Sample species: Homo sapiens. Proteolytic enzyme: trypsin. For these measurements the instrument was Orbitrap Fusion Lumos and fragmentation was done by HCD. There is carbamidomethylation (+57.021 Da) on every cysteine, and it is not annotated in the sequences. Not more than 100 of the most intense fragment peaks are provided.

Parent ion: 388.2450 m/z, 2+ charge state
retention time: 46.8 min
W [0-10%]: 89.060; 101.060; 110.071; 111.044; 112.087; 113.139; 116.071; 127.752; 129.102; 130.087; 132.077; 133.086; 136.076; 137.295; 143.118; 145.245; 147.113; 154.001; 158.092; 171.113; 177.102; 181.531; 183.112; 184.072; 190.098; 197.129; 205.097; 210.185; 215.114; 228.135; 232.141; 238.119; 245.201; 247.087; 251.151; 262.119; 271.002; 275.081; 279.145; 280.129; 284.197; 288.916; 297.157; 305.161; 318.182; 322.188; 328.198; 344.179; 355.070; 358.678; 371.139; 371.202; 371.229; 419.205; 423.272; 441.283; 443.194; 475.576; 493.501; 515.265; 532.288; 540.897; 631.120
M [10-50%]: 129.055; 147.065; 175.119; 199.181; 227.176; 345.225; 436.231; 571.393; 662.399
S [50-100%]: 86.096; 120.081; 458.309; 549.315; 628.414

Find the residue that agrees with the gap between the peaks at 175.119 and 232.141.
Gap 57.022: glycine (G), residue mass 57.021.

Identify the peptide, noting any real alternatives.
FGILIGR, 99%

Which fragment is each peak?
  86.096 immonium L/I
  112.087 immonium R-NH3
  120.081 immonium F
  143.118 int(GI-CO)
  158.092 y1-NH3
  171.113 int(GI)
  175.119 y1
  177.102 a2
  199.181 int(IL-CO)
  205.097 b2
  215.114 y2-NH3
  227.176 int(IL)
  232.141 y2
  284.197 int(GIL)
  318.182 b3
  328.198 y3-NH3
  345.225 y3
  441.283 y4-NH3
  458.309 y4
  571.393 y5
  628.414 y6

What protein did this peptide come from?
Proline-, glutamic acid- and leucine-rich protein 1 (PELP1, Q8IZL8), residues 394 to 400.

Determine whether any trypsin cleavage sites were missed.
No.